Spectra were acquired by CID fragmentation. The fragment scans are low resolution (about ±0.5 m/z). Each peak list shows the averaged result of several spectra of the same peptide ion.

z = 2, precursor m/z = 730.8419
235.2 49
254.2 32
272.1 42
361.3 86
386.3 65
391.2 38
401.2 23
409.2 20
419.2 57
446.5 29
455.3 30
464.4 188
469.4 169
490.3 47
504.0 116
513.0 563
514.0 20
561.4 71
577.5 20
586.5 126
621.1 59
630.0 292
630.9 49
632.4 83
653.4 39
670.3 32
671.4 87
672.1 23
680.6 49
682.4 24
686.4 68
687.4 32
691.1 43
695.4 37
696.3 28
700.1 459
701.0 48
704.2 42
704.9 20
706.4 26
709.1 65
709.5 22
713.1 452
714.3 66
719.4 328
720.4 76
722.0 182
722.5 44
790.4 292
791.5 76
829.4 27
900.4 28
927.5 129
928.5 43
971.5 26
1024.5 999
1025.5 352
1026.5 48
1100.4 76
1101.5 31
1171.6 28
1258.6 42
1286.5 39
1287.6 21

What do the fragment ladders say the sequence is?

Precursor m/z 730.8419, charge 2+, neutral mass 1459.669 Da.

y series (read from the C-terminus; start 19.018, water plus a proton):
y 361.3: +342.3 = a gap that may be R + W (this step gives no order)
y 490.3: +129.0 = E
y 561.4: +71.1 = A
y 632.4: +71.0 = A
y 719.4: +87.0 = S
y 790.4: +71.0 = A
y 927.5: +137.1 = H
y 1024.5: +97.0 = P
y 1171.6: +147.1 = F
Spacing between the final y ion and MH+: 289.1 = a gap that may be C + W (this step gives no order)

We read the b series from the N-terminus, starting from a proton (1.007):
b 671.4: +670.4 = an unread stretch
b 829.4: +158.0 = a gap that may be A + S, or G + T (this step gives no order)
b 900.4: +71.0 = A
b 971.5: +71.1 = A
b 1286.5: +315.0 = a gap that may be E + W (this step gives no order)
End of the b ladder to MH+ - H2O: 156.2 = R

Between the cleavages of b 1286.5 and y 361.3, by the precursor mass: 186.1 = a gap that may be W, or A + D, or E + G, or S + V (this step gives no order)

Putting the steps together: [289.1]FPHASAAE[186.1]R. This is not a full sequence.

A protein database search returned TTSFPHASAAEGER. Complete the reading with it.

289.1 Da is TTS, whose residues add up to 289.127.
186.1 Da is GE, whose residues add up to 186.064.
The whole peptide comes to 1459.669 Da, against 1459.669 measured.

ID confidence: 99%
Labelled peaks:
272.1: b(3)-H2O
361.3: y(3)
409.2: a(4)
419.2: b(4)-H2O
464.4: y(9)²⁺
490.3: y(4)
504.0: y(10)-H2O²⁺
513.0: y(10)²⁺
561.4: y(5)
586.5: y(11)²⁺
630.0: y(12)²⁺
632.4: y(6)
653.4: b(6)-H2O
671.4: b(6)
719.4: y(7)
720.4: y(7) isotope
722.0: precursor-H2O²⁺
790.4: y(8)
791.5: y(8) isotope
829.4: b(8)
900.4: b(9)
927.5: y(9)
928.5: y(9) isotope
971.5: b(10)
1024.5: y(10)
1025.5: y(10) isotope
1171.6: y(11)
1286.5: b(13)
1287.6: b(13) isotope